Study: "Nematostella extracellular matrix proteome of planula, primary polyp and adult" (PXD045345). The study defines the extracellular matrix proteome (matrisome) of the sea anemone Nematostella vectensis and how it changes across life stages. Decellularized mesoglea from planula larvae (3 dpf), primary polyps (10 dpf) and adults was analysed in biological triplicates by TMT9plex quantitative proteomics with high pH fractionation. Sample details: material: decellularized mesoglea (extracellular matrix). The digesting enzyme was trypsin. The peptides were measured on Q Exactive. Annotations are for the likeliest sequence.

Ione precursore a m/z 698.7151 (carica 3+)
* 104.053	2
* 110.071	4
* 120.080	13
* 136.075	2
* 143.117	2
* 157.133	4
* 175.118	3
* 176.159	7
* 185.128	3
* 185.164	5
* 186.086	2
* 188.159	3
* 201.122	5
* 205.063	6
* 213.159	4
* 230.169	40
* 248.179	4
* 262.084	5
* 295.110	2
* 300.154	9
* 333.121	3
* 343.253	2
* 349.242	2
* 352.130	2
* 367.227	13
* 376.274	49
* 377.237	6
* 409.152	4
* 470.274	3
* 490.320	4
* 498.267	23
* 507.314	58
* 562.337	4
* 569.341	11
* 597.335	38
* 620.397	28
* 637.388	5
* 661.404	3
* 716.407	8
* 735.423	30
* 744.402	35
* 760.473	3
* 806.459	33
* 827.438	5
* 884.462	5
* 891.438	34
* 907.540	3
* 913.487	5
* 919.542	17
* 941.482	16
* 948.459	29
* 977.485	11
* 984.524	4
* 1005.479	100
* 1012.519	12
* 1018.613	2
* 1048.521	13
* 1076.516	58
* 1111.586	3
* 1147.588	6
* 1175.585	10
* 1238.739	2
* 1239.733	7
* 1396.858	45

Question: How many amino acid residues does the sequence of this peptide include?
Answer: It contains 15 residues.

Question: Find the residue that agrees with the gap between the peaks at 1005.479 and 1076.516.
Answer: Gap of 71.037 observed, consistent with residue mass 71.037 for alanine (A).

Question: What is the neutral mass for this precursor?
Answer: 2093.123 Da, which is the difference m/z − 1.00728 multiplied by 3.

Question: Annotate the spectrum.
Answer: {"y1 +K[+229.1629]": 376.27, "y2 +M": 507.31, "y3 +I": 620.40, "y4 +D": 735.42, "y5 +A": 806.46, "y6 +L": 919.54, "y7 +V": 1018.61, "b1 +[+229.1629]-H": 367.23, "b2 +M": 498.27, "b3 +V": 597.34, "b4 +F": 744.40, "b5 +M[+15.9949]": 891.44, "b6 +G": 948.46, "b7 +G": 1005.48, "b8 +A": 1076.52, "b9 +V": 1175.59, "b5-CH4SO": 827.44, "b6-CH4SO": 884.46, "b7-CH4SO": 941.48, "b8-CH4SO": 1012.52, "b9-CH4SO": 1111.59, "a2": 470.27, "a3": 569.34, "a4": 716.41, "a7": 977.49, "a8": 1048.52, "a9": 1147.59, "int. LA-CO": 157.13, "int. LA": 185.13, "int. VL-CO": 185.16, "int. GGA": 186.09, "int. M[+15.9949]G": 205.06, "int. VL": 213.16, "int. M[+15.9949]GG": 262.08, "int. FM[+15.9949]": 295.11, "int. LAD": 300.15, "int. M[+15.9949]GGA": 333.12, "int. FM[+15.9949]G": 352.13, "int. FM[+15.9949]GG": 409.15, "imm. M": 104.05, "imm. H": 110.07, "imm. F": 120.08, "whole tag": 230.17}

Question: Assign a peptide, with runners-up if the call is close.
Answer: [+229.1629]-HMVFM[+15.9949]GGAVLADIMK[+229.1629]
Conf.: firm

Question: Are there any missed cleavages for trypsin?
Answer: No missed sites.

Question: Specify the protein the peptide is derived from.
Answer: Uncharacterized protein (NEMVEDRAFT_v1g186733, A7S7W1), residues 352 to 366.